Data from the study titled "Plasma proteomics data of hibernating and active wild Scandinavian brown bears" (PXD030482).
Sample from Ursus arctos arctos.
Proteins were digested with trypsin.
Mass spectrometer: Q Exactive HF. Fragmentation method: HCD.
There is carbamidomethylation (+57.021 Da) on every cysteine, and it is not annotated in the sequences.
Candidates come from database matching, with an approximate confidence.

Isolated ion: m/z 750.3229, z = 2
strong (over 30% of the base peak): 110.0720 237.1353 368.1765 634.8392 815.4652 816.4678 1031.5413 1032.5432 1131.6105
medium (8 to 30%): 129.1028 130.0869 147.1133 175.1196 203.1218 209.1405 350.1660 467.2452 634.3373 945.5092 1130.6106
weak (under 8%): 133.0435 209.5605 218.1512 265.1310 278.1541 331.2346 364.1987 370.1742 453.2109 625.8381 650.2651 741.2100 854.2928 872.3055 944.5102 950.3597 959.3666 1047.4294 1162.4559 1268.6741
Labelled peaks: 147.1133 -> y1 +K | 278.1541 -> y2 +M | 1047.4294 -> y9 | 1162.4559 -> y10 +D | 650.2651 -> y11++ +H | 453.2109 -> b4 | 129.1028 -> y1-H2O | 130.0869 -> y1-NH3 | 110.0720 -> imm H
Suggested sequence: LSHDMMGSYAEMK [strong]
Modified residues: none
Molecular formula: C62H98N16O21S3
Calculated monoisotopic mass: 1498.6255 Da
Error: +3.9 ppm
Matched intensity: 19%
Cleavages seen: 5 of 12
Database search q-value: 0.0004
Precursor neutral mass: 1498.631 Da
Residues the ladder does not order: L1-S2, M5-E11